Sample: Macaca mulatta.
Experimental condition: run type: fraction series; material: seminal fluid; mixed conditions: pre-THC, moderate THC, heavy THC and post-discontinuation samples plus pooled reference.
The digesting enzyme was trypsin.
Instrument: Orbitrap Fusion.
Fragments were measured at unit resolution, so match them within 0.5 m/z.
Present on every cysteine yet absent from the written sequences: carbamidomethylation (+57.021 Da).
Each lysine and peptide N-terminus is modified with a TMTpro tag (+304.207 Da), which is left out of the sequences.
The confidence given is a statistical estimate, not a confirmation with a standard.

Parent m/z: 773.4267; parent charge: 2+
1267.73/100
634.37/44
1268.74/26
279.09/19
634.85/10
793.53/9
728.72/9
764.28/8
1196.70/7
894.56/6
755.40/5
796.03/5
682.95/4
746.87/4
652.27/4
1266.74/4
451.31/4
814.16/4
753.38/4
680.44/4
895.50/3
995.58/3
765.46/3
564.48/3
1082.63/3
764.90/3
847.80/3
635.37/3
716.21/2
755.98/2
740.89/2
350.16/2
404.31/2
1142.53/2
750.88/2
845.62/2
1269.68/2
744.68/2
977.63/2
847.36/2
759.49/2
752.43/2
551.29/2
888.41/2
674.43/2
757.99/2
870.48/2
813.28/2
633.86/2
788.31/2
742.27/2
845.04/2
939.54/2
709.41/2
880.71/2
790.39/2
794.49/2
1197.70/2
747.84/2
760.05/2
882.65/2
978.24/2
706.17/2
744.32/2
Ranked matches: {"VYLLTTSNAPY": "confident"}
Chemical formula: C66[13C]7H113N13[15N]2O21; Calculated mass: 1544.8411 Da; Error: -1.5 ppm; Backbone bonds with an ion: 8 of 10; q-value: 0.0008; Precursor neutral mass: 1544.839 Da; Order taken from the database: Y2-L3, P10-Y11
Annotation:
| m/z | ion |
|---|---|
| 279.09 | y2 |
| 350.16 | y3 |
| 404.31 | b1 |
| 652.27 | y6 |
| 680.44 | b3 |
| 753.38 | y7 |
| 764.28 | prec-H2O^2 |
| 793.53 | b4 |
| 794.49 | b4 isotope |
| 894.56 | b5 |
| 895.50 | b5 isotope |
| 977.63 | b6-H2O |
| 995.58 | b6 |
| 1082.63 | b7 |
| 1142.53 | y10 |
| 1196.70 | b8 |
| 1197.70 | b8 isotope |
| 1267.73 | b9 |
| 1268.74 | b9 isotope |